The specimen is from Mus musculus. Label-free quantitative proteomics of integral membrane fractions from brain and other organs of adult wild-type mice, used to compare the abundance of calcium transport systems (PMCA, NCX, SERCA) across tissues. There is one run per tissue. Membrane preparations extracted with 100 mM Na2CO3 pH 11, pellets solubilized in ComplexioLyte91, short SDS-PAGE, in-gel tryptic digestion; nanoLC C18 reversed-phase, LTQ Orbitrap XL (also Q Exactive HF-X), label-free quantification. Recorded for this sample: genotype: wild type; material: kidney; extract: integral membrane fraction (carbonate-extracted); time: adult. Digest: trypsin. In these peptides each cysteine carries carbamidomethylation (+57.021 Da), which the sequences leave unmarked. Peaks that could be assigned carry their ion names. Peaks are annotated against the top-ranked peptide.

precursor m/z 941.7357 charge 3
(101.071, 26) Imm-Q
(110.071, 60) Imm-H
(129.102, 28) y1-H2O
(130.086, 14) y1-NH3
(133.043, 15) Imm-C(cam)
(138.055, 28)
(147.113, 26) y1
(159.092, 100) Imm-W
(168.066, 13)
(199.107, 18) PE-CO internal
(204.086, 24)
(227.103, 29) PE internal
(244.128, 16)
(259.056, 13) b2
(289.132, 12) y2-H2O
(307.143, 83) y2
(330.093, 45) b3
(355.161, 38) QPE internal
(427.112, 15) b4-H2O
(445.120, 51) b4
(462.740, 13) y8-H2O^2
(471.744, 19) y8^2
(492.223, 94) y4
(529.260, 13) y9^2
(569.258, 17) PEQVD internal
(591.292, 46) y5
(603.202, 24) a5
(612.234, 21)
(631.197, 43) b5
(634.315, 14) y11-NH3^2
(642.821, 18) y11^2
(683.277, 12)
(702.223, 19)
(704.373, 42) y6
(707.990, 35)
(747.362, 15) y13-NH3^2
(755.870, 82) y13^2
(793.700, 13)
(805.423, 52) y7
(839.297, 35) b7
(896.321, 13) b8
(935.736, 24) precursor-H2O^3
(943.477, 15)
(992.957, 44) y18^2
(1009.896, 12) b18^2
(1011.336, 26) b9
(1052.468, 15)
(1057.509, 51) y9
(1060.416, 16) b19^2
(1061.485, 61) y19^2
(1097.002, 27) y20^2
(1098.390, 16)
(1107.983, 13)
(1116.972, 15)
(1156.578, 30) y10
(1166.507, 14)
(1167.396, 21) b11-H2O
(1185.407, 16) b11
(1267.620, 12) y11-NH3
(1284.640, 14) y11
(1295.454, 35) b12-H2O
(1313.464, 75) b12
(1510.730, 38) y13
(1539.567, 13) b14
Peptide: (+27.99)-DDADWAHGDSSQPEQVDHTLVGQCK
Reliability: 0.75